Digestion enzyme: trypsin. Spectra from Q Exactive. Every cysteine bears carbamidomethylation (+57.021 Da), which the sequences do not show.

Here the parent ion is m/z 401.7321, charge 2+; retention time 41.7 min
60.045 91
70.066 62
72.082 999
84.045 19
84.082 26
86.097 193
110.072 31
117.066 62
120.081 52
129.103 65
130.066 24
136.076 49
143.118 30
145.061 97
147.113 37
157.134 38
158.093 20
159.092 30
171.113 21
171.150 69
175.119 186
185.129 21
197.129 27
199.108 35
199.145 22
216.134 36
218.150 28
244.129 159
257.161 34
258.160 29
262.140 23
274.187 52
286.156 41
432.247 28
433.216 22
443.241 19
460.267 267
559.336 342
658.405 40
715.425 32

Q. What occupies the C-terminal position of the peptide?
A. Arginine [R].

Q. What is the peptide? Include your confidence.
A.
1. SGVVWVR (very strong)

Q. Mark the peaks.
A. a1 (60.045), Imm-V (72.082), a2 (117.066), b2 (145.061), y1-NH3 (158.093), Imm-W (159.092), internal-VV-CO (171.150), y1 (175.119), internal-VV (199.145), a3 (216.134), b3 (244.129), y2-NH3 (257.161), internal-VW-CO (258.160), y2 (274.187), internal-VW (286.156), y3-NH3 (443.241), y3 (460.267), y4 (559.336), y5 (658.405), y6 (715.425)

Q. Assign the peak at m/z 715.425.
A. The signal at m/z 715.425 is annotated y6: the last 6 residues (GVVWVR), charge 1+.

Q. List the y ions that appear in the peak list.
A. y1, y2, y3, y4, y5 and y6.

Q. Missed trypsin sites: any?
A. It has none.

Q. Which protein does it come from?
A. L-erythro-3-methylmalyl-CoA dehydratase (Pden_0566, A1AZI4), residues 121 to 127.